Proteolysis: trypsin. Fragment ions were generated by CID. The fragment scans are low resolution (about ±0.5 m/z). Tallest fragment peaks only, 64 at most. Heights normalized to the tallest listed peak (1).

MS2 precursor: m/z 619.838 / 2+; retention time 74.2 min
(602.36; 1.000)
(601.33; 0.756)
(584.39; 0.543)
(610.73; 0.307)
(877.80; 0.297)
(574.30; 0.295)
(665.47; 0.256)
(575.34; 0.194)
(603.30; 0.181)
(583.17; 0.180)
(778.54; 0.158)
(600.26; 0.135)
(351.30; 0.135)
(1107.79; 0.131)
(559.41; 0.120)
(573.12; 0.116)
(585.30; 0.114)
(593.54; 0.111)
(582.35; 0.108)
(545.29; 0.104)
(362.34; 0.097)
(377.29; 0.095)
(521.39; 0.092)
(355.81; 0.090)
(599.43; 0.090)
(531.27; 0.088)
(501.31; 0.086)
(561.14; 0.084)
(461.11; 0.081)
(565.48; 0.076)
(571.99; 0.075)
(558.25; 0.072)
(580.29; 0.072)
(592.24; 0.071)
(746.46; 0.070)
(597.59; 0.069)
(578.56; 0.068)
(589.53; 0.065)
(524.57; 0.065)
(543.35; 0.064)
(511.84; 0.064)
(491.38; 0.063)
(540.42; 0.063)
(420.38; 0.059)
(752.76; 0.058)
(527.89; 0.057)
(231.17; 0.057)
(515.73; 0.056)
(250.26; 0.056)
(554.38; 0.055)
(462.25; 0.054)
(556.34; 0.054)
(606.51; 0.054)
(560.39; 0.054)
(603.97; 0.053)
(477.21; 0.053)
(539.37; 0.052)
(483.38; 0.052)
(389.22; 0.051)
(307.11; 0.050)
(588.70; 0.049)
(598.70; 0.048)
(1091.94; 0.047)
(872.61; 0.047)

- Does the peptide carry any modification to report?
  No.

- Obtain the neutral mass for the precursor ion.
  Using (m/z − 1.00728) × 2, the mass is 1237.661 Da.

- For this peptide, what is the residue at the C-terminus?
  That is leucine or isoleucine (L/I).

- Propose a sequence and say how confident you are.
  LFAEGFLVTEI
Certainty: very strong
Other candidates: none found

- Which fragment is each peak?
  y3 362.34, precursor-H2O 2+ 610.73, b6 665.47, y7 or b7 778.54, b10 1107.79

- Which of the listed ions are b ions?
  b6 and b10.

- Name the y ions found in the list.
  y3.